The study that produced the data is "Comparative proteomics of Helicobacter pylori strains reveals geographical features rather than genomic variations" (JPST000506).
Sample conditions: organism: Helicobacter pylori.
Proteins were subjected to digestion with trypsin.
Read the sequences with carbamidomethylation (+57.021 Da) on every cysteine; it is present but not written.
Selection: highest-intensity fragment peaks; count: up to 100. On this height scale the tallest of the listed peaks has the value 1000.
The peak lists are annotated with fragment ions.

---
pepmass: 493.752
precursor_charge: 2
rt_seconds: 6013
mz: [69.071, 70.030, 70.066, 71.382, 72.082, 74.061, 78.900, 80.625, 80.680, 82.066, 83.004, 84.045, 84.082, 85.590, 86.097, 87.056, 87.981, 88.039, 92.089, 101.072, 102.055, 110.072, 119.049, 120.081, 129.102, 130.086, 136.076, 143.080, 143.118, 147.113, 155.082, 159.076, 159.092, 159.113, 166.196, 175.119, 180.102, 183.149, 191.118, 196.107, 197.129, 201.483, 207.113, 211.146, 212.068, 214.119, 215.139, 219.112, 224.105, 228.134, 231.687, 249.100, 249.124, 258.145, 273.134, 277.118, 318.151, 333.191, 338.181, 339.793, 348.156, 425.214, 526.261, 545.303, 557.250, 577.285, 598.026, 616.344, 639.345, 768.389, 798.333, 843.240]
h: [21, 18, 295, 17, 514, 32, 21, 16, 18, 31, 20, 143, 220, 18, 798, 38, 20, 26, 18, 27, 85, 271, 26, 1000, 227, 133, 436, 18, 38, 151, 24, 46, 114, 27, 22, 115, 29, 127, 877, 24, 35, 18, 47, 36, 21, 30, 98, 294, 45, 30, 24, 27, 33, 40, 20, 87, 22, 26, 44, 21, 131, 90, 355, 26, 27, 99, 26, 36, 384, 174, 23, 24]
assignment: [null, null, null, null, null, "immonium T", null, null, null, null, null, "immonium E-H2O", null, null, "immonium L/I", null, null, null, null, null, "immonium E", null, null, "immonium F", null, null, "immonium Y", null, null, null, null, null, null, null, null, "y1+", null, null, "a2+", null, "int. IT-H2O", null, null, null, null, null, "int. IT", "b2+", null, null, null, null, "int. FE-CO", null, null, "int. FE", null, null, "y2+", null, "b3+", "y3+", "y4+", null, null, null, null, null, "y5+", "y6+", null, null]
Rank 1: AFEITSYR [confident, 99%]
Chemical formula: C45H67N11O14 | Monoisotopic mass: 985.4869 Da | Intensity explained: 61% | Bond coverage: 6 of 7 | Source protein: UvrABC system protein B (uvrB, P94846) | Protein positions: 566-573 | Taxon: Helicobacter pylori | Neutral mass: 985.489 Da | Order taken from the database: A1-F2